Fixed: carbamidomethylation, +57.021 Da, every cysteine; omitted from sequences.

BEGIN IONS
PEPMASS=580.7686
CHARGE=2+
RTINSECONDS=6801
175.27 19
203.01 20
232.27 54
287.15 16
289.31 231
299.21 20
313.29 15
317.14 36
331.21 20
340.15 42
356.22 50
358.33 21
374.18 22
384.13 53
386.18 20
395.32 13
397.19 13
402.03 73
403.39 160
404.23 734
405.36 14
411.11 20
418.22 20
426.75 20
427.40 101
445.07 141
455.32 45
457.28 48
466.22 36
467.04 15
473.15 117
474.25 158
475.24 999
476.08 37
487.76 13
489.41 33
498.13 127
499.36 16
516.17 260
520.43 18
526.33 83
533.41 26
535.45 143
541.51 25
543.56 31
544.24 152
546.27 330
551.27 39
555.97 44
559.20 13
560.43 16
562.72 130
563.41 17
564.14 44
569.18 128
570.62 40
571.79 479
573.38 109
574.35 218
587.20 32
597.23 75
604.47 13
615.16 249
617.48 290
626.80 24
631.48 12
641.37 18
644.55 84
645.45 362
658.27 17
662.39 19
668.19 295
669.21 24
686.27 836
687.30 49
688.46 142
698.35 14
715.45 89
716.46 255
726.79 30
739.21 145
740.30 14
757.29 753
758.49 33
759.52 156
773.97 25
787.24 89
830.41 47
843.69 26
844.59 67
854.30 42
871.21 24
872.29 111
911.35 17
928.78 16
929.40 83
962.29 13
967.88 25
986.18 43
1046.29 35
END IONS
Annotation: 289.31 (y3+ +GGR), 404.23 (y4+ +D), 475.24 (y5+ +A), 546.27 (y6+ +A), 617.48 (y7+ +A), 688.46 (y8+ +A), 759.52 (y9+ +A), 830.41 (y10+ +A), 402.03 (b5+), 473.15 (b6+ +A), 544.24 (b7+ +A), 615.16 (b8+ +A), 686.27 (b9+ +A), 757.29 (b10+ +A), 872.29 (b11+ +D), 929.40 (b12+ +G), 457.28 (y5-H2O+), 384.13 (b5-H2O+), 455.32 (b6-H2O+), 526.33 (b7-H2O+), 597.23 (b8-H2O+), 668.19 (b9-H2O+), 739.21 (b10-H2O+), 854.30 (b11-H2O+), 374.18 (a5+), 445.07 (a6+), 571.79 (p-H2O++), 405.36 (y4+ M+1), 476.08 (y5+ M+1), 669.21 (b9-H2O+ M+1), 687.30 (b9+ M+1), 740.30 (b10-H2O+ M+1)
Proposed peptides: {"GSDAAAAAAADGGR": 0.99}
Mods: none
Calculated monoisotopic mass: 1159.5218 Da
Backbone bonds with an ion: 9 of 13
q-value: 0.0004
Measured neutral mass: 1159.523 Da

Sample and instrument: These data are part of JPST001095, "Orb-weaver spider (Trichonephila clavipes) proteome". The sample was obtained from Trichonephila clavipes. Sample conditions: material: dragline silk. The peptides come from proteins digested with trypsin. The spectra were recorded on LTQ Orbitrap. Expect fragment mass errors of up to 0.5 m/z.